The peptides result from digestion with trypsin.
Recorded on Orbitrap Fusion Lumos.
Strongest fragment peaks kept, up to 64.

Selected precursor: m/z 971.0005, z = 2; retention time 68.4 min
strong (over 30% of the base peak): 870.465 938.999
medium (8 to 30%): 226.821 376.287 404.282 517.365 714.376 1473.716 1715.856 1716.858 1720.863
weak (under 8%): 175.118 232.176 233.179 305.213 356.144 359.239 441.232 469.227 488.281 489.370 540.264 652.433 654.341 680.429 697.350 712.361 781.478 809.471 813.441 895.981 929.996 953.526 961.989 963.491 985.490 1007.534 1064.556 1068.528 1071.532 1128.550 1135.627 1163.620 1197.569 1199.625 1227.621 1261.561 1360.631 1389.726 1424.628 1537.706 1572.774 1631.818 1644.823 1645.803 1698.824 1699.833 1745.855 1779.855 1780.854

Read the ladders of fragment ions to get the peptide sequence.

Precursor: m/z 971.0005; charge: 2+; neutral mass: 1939.986 Da.

Series: y; read from: C-terminus; start: water plus a proton (19.018):
y1 175.118: +156.100 = R
y3 359.239: +184.121 = possibly A + L/I
y4 488.281: +129.042 = E
y6 714.376: +226.095 = possibly E + P
y7 813.441: +99.065 = V
y8 870.465: +57.024 = G
y9 985.490: +115.025 = D
y11 1261.561: +276.071 = possibly E + M(+15.99)
y12 1424.628: +163.067 = Y
y13 1537.706: +113.078 = L/I
Gap between the last y ion and the whole peptide (MH+): 403.29 = V with the terminal +304.21

Beginning at a proton (1.007), read the b ions from the N-terminus:
b1 404.282: +403.275 = V with the terminal +304.21
b2 517.365: +113.083 = L/I
b3 680.429: +163.064 = Y
b4 809.471: +129.042 = E
b6 1071.532: +262.061 = possibly D + M(+15.99), or M + M
b7 1128.550: +57.018 = G
b8 1227.621: +99.071 = V

The complement of y 985.490 lies 147.04 from b 809.471: M(+15.99)

Partial sequence: [+304.2071]-VLYEM[+15.9949]DGV(226.095 Da)E(184.121 Da)R. Read L as L or I.

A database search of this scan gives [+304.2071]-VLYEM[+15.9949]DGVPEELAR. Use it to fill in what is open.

- PE: calculated 226.095, observed 226.095
- LA: calculated 184.121, observed 184.121
Peptide mass: 1939.989 Da (calculated).

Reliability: 99%
Peaks accounted for:
- 175.118: y1
- 359.239: y3
- 488.281: y4
- 714.376: y6
- 813.441: y7
- 870.465: y8
- 985.490: y9
- 1261.561: y11
- 1424.628: y12
- 1537.706: y13
- 404.282: b1
- 517.365: b2
- 680.429: b3
- 809.471: b4
- 1071.532: b6
- 1128.550: b7
- 1227.621: b8
- 697.350: y6-NH3
- 1068.528: y10-CH4SO
- 1197.569: y11-CH4SO
- 1360.631: y12-CH4SO
- 1473.716: y13-CH4SO
- 1007.534: b6-CH4SO
- 1064.556: b7-CH4SO
- 1163.620: b8-CH4SO
- 1389.726: b10-CH4SO
- 376.287: a1
- 489.370: a2
- 652.433: a3
- 781.478: a4
- 1199.625: a8
- 938.999: precursor-CH4SO^2
- 961.989: precursor-H2O^2
- 356.144: int PEE
- 469.227: int PEEL
- 540.264: int PEELA
- 305.213: whole tag